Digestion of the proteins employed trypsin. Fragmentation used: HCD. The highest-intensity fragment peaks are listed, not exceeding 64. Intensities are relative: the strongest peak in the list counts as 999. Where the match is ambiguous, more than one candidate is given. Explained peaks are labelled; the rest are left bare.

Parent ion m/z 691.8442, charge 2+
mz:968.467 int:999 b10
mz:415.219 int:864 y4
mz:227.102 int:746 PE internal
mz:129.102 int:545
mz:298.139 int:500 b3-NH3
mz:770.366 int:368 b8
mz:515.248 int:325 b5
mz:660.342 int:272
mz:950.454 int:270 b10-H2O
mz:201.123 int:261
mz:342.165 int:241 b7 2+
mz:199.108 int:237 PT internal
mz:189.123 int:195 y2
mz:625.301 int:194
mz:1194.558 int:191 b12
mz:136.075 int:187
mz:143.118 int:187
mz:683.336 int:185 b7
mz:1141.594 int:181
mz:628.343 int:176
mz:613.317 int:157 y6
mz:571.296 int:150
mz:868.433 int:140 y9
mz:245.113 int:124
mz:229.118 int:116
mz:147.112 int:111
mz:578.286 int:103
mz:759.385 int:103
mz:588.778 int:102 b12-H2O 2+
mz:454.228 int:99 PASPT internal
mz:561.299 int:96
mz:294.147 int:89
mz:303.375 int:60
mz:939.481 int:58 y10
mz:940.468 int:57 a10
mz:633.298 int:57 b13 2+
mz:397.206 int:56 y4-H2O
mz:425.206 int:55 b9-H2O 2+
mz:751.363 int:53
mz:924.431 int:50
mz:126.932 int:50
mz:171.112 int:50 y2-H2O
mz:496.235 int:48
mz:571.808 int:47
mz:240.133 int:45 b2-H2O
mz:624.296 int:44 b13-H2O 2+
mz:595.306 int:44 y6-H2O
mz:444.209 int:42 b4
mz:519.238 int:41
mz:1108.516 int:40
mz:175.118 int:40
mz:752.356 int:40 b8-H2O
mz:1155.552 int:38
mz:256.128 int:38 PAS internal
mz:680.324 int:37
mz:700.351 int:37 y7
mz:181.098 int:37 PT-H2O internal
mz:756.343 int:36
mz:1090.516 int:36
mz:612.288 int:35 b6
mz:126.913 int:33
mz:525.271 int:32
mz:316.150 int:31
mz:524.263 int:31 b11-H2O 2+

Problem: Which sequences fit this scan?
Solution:
- KEGEAPASPTPEAV: 0.99

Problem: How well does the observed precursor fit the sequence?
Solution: m/z (calc) = 691.8435; error = +1.0 ppm.

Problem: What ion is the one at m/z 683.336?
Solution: The signal at m/z 683.336 corresponds to b7, namely the first 7 residues (KEGEAPA), charge 1+.

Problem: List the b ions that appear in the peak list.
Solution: b4, b5, b6, b7, b8, b10, b12 and b13.